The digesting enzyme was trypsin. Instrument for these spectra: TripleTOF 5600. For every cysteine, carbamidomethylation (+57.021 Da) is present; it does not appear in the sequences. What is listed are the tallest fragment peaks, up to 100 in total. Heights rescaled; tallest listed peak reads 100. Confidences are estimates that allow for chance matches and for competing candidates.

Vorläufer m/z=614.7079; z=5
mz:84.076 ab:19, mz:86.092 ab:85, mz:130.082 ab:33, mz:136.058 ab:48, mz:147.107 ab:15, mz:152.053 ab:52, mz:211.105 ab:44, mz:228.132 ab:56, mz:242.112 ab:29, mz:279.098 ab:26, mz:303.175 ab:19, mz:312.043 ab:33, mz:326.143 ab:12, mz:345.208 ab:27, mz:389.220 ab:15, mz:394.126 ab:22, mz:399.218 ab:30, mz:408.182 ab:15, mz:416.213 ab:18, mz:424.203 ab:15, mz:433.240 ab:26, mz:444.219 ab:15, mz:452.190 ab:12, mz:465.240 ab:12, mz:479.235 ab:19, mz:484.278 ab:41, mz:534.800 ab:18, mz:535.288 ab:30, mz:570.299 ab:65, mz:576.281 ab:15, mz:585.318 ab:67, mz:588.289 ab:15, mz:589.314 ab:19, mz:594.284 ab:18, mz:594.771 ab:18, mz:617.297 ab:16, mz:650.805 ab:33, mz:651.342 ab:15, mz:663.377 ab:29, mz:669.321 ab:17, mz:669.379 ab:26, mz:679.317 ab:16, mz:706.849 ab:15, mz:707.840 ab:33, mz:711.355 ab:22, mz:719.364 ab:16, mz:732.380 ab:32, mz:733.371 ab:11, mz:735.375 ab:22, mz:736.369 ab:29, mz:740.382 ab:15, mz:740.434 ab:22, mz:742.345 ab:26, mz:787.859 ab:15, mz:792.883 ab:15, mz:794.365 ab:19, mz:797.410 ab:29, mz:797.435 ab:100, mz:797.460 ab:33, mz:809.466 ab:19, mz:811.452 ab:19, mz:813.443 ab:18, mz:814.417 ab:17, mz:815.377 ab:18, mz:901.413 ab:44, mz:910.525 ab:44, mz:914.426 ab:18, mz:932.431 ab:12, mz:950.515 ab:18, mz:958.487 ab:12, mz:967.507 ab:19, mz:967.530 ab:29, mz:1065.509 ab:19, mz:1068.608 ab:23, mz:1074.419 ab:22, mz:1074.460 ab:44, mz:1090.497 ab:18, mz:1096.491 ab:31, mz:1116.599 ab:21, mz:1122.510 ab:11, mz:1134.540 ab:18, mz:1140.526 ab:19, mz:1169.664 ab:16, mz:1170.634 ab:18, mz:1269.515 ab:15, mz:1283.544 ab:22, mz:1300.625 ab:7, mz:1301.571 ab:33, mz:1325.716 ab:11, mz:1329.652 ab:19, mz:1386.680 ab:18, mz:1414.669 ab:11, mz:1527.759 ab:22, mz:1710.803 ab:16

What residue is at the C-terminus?
Residue: lysine (K).

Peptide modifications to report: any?
Modifications to report: none.

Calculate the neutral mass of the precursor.
Evaluating 5 × (m/z − 1.00728) gives 3068.503 Da.

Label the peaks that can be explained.
y4 at 433.240, y5 +H at 570.299, y6 +V at 669.379, y8 +GA at 797.435, y8++ at 399.218, y9 +I at 910.525, y10 +G at 967.530, y10++ at 484.278, y11++ +T at 534.800, y12++ +T at 585.318, y14 +GV at 1325.716, b2 +IN at 228.132, b11 at 1301.571, b12 +L at 1414.669, b12++ at 707.840, b13 +L at 1527.759, b14++ +G at 792.883, b16++ +CG at 901.413, y4-NH3 at 416.213, y10-NH3 at 950.515, b2-NH3 at 211.105, b11-H2O at 1283.544, internal EANH at 452.190

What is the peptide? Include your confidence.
{"INPEANHEHVCLLGCGVTTGIGAVHNTAK": "99%"}

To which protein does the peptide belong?
S-(hydroxymethyl)glutathione dehydrogenase (frmA, Q8X5J4), residues 155 to 183.

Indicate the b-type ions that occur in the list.
b2, b11, b12, b13, b14 and b16.